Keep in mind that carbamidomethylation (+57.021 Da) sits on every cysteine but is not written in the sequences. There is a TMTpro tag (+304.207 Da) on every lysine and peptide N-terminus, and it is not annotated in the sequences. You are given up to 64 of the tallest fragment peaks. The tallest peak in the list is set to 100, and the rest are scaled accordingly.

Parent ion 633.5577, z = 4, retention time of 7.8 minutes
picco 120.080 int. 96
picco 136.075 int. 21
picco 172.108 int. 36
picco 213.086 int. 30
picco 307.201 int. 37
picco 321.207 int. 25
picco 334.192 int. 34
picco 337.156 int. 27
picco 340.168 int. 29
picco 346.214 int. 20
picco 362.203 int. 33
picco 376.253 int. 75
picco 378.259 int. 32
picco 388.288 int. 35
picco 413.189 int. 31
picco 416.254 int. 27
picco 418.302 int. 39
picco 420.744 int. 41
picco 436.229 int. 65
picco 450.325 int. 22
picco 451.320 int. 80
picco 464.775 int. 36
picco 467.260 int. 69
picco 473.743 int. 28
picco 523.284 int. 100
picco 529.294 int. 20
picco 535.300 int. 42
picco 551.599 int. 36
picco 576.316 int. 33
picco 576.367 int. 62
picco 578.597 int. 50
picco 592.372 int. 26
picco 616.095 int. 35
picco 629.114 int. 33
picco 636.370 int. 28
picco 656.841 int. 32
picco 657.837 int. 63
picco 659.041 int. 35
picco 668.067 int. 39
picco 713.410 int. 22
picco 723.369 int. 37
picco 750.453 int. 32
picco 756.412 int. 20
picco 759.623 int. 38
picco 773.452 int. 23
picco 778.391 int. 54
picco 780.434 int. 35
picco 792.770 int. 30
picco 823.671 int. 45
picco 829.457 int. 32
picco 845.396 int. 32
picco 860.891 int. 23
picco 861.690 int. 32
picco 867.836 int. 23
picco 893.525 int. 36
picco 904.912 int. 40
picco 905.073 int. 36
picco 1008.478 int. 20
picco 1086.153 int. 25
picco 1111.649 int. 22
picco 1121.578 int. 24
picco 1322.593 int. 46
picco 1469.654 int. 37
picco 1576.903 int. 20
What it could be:
1. AM[Oxidation]LSGPGQFAENETNEVNFR (prob. 0.99)
Mods: oxidation on M2
Elemental formula: C102[13C]7H168N28[15N]2O37S
Explained intensity: 27%
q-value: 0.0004
Protein: Elongin-C (ELOC, Q15369)
Position in protein: 44-63
Taxon: Homo sapiens
Neutral mass: 2530.202 Da
Explained peaks: {"120.080": "imm. F", "376.253": "b1", "436.229": "y3", "523.284": "b2", "535.300": "y4", "636.370": "b3", "778.391": "y6", "780.434": "b5", "904.912": "y16^2", "1008.478": "y8", "1322.593": "y11", "1469.654": "y12"}

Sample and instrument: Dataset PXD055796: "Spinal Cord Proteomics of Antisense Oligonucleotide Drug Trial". The sample was prepared from Homo sapiens. Urea lysis, LysC/trypsin digestion, HLB desalting, TMT labelling with a pooled internal standard per batch, high-pH reversed-phase offline fractionation, nano C18 180-min gradient, data-dependent HCD MS/MS on Orbitrap Astral. Experimental condition: run type: fraction series; material: spinal cord tissue; extract: high-pH reversed-phase peptide fraction; fraction: 56. The sample was digested using trypsin. Precursors were fragmented using HCD; instrument: Orbitrap Astral.